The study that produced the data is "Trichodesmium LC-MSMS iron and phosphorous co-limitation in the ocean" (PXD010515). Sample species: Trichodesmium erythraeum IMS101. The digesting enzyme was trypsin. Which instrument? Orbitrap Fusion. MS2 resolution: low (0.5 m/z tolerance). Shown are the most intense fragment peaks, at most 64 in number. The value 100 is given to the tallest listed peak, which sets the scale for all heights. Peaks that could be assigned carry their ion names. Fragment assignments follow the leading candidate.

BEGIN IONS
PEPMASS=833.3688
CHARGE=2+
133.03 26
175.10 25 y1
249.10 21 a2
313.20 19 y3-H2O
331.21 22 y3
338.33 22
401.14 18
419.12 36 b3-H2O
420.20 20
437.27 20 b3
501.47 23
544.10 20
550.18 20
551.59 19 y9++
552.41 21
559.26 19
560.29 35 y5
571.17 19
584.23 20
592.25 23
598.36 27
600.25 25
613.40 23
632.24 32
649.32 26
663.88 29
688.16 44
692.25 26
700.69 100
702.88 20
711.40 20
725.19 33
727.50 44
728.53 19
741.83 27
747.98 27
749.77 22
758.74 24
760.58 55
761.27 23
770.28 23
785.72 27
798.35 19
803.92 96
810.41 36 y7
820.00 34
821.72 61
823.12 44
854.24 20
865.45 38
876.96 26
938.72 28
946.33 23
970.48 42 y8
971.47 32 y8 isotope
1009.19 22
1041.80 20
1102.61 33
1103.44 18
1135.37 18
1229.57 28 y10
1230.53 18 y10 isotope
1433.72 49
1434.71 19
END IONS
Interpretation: EFC[+57.0215]QMC[+57.0215]HLTQGVR 99%
PTMs: carbamidomethylation on C3 and carbamidomethylation on C6; Molecular formula: C68H108N22O21S3; Precursor mass error: +0.5 ppm; Matched intensity: 19%; Backbone bonds with an ion: 7 of 12; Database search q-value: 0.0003; Order not fixed by the main ion series: E1-C3, H7-L8, T9-Q10, G11-V12